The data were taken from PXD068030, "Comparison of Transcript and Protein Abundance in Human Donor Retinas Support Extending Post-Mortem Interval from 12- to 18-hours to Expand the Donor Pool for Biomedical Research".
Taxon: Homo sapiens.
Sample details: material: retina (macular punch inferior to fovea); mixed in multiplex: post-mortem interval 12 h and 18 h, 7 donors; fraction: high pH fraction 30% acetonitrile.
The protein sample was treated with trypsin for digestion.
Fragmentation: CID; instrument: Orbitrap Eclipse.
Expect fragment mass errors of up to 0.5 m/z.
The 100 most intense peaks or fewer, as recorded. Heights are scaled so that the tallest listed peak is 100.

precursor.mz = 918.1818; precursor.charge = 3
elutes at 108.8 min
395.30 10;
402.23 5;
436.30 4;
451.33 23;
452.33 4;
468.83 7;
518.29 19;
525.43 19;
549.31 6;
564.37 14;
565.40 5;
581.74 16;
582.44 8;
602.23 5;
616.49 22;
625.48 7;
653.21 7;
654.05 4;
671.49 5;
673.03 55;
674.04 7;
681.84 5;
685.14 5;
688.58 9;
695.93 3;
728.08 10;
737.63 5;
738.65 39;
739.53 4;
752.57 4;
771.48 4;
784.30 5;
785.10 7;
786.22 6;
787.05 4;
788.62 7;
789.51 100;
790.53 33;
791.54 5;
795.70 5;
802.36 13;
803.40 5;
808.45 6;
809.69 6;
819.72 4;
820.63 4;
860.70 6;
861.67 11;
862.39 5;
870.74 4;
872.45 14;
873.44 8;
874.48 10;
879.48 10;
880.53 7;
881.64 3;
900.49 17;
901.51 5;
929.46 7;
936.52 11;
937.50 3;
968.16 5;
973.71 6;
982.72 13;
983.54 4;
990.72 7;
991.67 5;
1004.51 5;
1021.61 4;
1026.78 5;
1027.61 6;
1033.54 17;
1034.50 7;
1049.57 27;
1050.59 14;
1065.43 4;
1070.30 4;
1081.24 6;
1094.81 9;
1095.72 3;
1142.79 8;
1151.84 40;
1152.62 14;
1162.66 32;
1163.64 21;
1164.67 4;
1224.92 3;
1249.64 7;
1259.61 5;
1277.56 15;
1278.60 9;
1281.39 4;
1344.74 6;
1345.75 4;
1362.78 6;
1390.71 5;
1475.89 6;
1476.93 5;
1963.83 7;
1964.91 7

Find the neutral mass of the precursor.
Taking the proton mass 1.00728 off the m/z and then multiplying by 3 gives 2751.524 Da.

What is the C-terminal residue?
It is lysine (K).

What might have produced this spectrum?
#1 [+304.2071]-MITSAAGIISLLDEDEPQLK[+304.2071], 99%

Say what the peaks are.
395.30 [y4²⁺], 436.30 [b1], 451.33 [y1], 452.33 [y1 13C], 525.43 [b8²⁺], 549.31 [b2], 564.37 [y2], 565.40 [y2 13C], 581.74 [y7²⁺ or b9²⁺], 616.49 [b10-H2O²⁺], 625.48 [b10²⁺], 673.03 [b11-H2O²⁺], 681.84 [b11²⁺], 695.93 [y9²⁺], 738.65 [b12²⁺], 752.57 [y10²⁺], 771.48 [y4-H2O], 789.51 [y4], 790.53 [y4 13C], 808.45 [b5], 879.48 [b6], 936.52 [b7], 982.72 [b16²⁺], 1021.61 [a8], 1033.54 [y6], 1034.50 [y6 13C], 1049.57 [b8], 1050.59 [b8 13C], 1142.79 [b19-H2O²⁺], 1151.84 [b19²⁺], 1162.66 [b9 or y7], 1249.64 [b10], 1259.61 [y8-H2O], 1277.56 [y8], 1278.60 [y8 13C], 1344.74 [b11-H2O], 1345.75 [b11-H2O 13C], 1362.78 [b11], 1390.71 [y9], 1475.89 [b12], 1476.93 [b12 13C]

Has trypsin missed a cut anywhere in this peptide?
The peptide contains none.

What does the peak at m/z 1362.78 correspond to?
The peak at m/z 1362.78 is assigned to b11, which represents the first 11 residues (MITSAAGIISL), charge 1+.

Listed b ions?
b1, b2, b5, b6, b7, b8, b10, b11, b12, b16 and b19.